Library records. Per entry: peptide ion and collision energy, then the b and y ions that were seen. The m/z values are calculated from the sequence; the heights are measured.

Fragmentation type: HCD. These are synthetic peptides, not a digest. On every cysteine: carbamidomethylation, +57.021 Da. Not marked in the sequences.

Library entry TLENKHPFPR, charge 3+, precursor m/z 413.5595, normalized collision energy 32
pic 175.119 / 12 y1
pic 215.139 / 10 b2
pic 258.650 / 14 y4++
pic 272.172 / 20 y2
pic 327.180 / 12 y5++
pic 344.182 / 1 b3
pic 362.193 / 4 b6++
pic 391.227 / 2 y6++
pic 419.240 / 11 y3
pic 448.248 / 6 y7++
pic 512.770 / 14 y8++
pic 516.293 / 100 y4
pic 569.312 / 7 y9++
pic 653.352 / 28 y5
pic 781.447 / 3 y6
pic 895.490 / 2 y7

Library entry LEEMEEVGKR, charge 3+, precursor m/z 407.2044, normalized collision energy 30
pic 175.119 / 100 y1
pic 243.134 / 21 b2
pic 360.235 / 46 y3
pic 424.718 / 36 y7++
pic 459.304 / 35 y4
pic 489.240 / 39 y8++
pic 553.761 / 64 y9++
pic 588.346 / 36 y5
pic 717.389 / 39 y6
pic 848.429 / 21 y7

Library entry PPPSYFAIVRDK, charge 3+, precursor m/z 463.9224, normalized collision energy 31
pic 147.113 / 7 y1
pic 195.113 / 12 b2
pic 259.158 / 5 y4++
pic 262.140 / 3 y2
pic 315.700 / 19 y5++
pic 351.219 / 12 y6++
pic 379.198 / 17 b4
pic 418.241 / 17 y3
pic 424.753 / 7 y7++
pic 506.285 / 5 y8++
pic 517.309 / 94 y4
pic 542.261 / 71 b5
pic 549.801 / 10 y9++
pic 564.814 / 1 b10++
pic 598.327 / 74 y10++
pic 622.327 / 3 b11++
pic 630.393 / 81 y5
pic 646.854 / 100 y11++
pic 689.329 / 29 b6
pic 701.430 / 79 y6
pic 760.366 / 23 b7
pic 848.499 / 19 y7
pic 873.451 / 2 b8
pic 1011.562 / 9 y8
pic 1098.594 / 12 y9
pic 1195.647 / 6 y10

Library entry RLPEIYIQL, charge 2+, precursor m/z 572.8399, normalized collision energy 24
pic 132.102 / 7 y1
pic 260.160 / 40 y2
pic 270.192 / 4 b2
pic 305.190 / 1 b5++
pic 373.245 / 8 y3
pic 386.721 / 32 b6++
pic 443.263 / 37 b7++
pic 496.288 / 4 b4
pic 507.293 / 21 b8++
pic 536.308 / 4 y4
pic 609.372 / 39 b5
pic 649.392 / 1 y5
pic 772.435 / 100 b6
pic 875.487 / 2 y7
pic 885.519 / 81 b7
pic 1013.578 / 16 b8

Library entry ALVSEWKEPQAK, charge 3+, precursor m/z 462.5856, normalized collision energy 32
pic 147.113 / 19 y1
pic 185.128 / 48 b2
pic 218.150 / 20 y2
pic 284.197 / 1 b3
pic 346.208 / 4 y3
pic 350.703 / 2 y6++
pic 443.261 / 83 y4
pic 443.743 / 39 y7++
pic 508.264 / 13 y8++
pic 551.780 / 100 y9++
pic 572.304 / 38 y5
pic 601.314 / 97 y10++
pic 657.856 / 13 y11++
pic 700.399 / 47 y6
pic 886.478 / 37 y7
pic 1015.521 / 12 y8
pic 1102.553 / 15 y9

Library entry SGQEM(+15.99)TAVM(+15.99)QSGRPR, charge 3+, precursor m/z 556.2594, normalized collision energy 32
pic 145.061 / 28 b2
pic 175.119 / 23 y1
pic 272.172 / 7 y2
pic 273.119 / 28 b3
pic 286.667 / 4 y5++
pic 350.696 / 4 y6++
pic 402.162 / 17 b4
pic 424.214 / 21 y7++
pic 473.748 / 33 y8++
pic 509.267 / 53 y9++
pic 559.790 / 88 y10++
pic 633.308 / 66 y11++
pic 697.829 / 100 y12++
pic 761.859 / 14 y13++

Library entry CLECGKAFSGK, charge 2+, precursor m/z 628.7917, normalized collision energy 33
pic 147.113 / 55 y1
pic 204.134 / 39 y2
pic 274.122 / 51 b2
pic 291.166 / 35 y3
pic 403.165 / 36 b3
pic 427.713 / 16 y8++
pic 438.235 / 20 y4
pic 509.272 / 33 y5
pic 548.776 / 16 y10++
pic 637.367 / 10 y6
pic 694.388 / 31 y7
pic 748.312 / 8 b6
pic 819.349 / 8 b7
pic 854.419 / 49 y8
pic 983.461 / 100 y9
pic 1096.546 / 12 y10

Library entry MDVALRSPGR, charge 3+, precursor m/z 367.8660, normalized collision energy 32
pic 165.100 / 1 y3++
pic 175.119 / 23 y1
pic 232.140 / 4 y2
pic 247.075 / 11 b2
pic 286.667 / 4 y5++
pic 329.193 / 12 y3
pic 343.209 / 7 y6++
pic 346.143 / 1 b3
pic 378.727 / 35 y7++
pic 416.225 / 20 y4
pic 428.262 / 98 y8++
pic 485.775 / 100 y9++
pic 572.326 / 1 y5
pic 685.410 / 1 y6
pic 756.448 / 1 y7

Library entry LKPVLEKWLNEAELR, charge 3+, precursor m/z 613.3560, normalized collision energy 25
pic 175.119 / 1 y1
pic 242.186 / 24 b2
pic 288.203 / 4 y2
pic 339.239 / 1 b3
pic 366.188 / 1 y6++
pic 417.246 / 1 y3
pic 422.730 / 1 y7++
pic 438.307 / 1 b4
pic 488.283 / 2 y4
pic 497.808 / 1 b8++
pic 515.769 / 1 y8++
pic 551.392 / 1 b5
pic 554.350 / 1 b9++
pic 579.817 / 1 y9++
pic 611.371 / 1 b10++
pic 617.325 / 1 y5
pic 644.338 / 2 y10++
pic 675.893 / 1 b11++
pic 680.434 / 1 b6
pic 700.880 / 9 y11++
pic 731.368 / 3 y6
pic 750.414 / 3 y12++
pic 775.932 / 1 b13++
pic 798.941 / 100 y13++
pic 808.529 / 1 b7
pic 844.452 / 3 y7
pic 862.988 / 1 y14++
pic 994.608 / 1 b8
pic 1030.532 / 4 y8
pic 1158.627 / 1 y9
pic 1287.669 / 1 y10
pic 1400.753 / 1 y11

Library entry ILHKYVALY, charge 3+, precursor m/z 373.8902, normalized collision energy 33
pic 182.081 / 100 y1
pic 227.175 / 10 b2
pic 295.165 / 3 y2
pic 364.234 / 44 b3
pic 413.253 / 4 b7++
pic 469.795 / 2 b8++
pic 492.329 / 15 b4
pic 655.393 / 22 b5
pic 754.461 / 13 b6
pic 825.498 / 12 b7